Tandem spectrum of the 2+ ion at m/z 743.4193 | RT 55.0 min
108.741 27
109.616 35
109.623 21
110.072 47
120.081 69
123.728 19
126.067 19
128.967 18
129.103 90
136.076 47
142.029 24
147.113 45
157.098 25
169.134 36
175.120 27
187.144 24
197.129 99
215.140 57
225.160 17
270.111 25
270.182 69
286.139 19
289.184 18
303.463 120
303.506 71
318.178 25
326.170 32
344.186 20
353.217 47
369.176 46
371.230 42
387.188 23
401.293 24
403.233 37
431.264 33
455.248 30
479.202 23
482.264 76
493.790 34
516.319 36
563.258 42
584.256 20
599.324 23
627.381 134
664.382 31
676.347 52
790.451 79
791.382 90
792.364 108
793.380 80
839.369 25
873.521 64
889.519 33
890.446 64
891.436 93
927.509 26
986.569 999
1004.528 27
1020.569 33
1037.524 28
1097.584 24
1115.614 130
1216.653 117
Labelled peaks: y1 at 175.120, y3 at 401.293, y5 at 627.381, y6 at 790.451, y7 at 889.519, y8 at 986.569, y8^2 at 493.790, y9 at 1115.614, y10 at 1216.653, b2 at 157.098, b3 at 270.182, b4 at 371.230, b4-H2O at 353.217, b5-H2O at 482.264, a2 at 129.103, int PV-CO at 169.134, int LT-CO at 187.144, int PV at 197.129, int LT at 215.140, int EPV at 326.170, int LTE at 344.186, imm. Y at 136.076
Call: GVLTEPVYPEIIR
ID confidence: 99%
PTMs: none
Calculated mass: 1484.8239 Da
Precursor error: +0.1 ppm
Matched intensity: 57%
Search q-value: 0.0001
Taxon: Drosophila melanogaster
Order taken from the database: G1-V2, P9-E10

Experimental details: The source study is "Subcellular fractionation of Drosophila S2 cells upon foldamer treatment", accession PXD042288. Source species: Drosophila melanogaster. Recorded for this sample: material: cultured cells; medium: Schneider's Drosophila medium; time: 48 h. The peptides come from proteins digested with trypsin. Mass spectrometer: Q Exactive HF. Fragmentation method: HCD.